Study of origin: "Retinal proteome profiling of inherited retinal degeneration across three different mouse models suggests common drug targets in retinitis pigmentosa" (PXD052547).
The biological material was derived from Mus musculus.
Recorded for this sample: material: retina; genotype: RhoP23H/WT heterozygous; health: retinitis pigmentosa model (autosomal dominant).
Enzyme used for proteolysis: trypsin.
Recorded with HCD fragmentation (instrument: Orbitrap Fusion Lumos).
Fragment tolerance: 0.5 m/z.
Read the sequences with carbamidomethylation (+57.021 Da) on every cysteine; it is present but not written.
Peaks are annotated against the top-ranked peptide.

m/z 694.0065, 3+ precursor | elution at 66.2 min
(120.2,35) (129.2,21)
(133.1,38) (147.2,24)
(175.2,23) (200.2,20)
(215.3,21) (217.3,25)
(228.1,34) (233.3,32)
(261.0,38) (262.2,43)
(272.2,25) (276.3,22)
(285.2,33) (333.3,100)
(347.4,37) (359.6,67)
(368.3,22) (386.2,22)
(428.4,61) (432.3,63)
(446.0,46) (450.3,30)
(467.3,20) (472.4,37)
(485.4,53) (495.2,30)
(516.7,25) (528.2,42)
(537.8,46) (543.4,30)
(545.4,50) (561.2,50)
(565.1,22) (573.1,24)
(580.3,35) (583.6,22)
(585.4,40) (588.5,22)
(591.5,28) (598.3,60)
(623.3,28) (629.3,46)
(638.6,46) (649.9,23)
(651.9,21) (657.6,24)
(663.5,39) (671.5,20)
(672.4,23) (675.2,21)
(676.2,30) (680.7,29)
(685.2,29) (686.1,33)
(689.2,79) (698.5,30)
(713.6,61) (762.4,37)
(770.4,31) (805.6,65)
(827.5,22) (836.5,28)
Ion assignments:
- imm F, 120.2
- y1-H2O, 129.2
- y1, 147.2
- y2, 262.2
- b2, 285.2
- y3, 333.3
- b3-H2O, 368.3
- b3, 386.2
- y4, 432.3
- b8²⁺, 450.3
- b4, 485.4
- y5, 545.4
- y10²⁺, 591.5
- b11²⁺, 638.6
- b6, 713.6
- b7, 770.4
- y7, 805.6
Plausible peptides:
  FHTVIDGECSEIFLVADK (0.99)
Theoretical neutral mass: 2078.9983 Da | Precursor mass error: -0.3 ppm | Matched intensity: 32% | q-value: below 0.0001 | From protein: Major urinary protein 4 (Mup4, P11590) | Organism: Mus musculus | Measured neutral mass: 2078.998 Da | Stretches of unproven order: F1-H2, I5-D6, C9-E11, I12-F13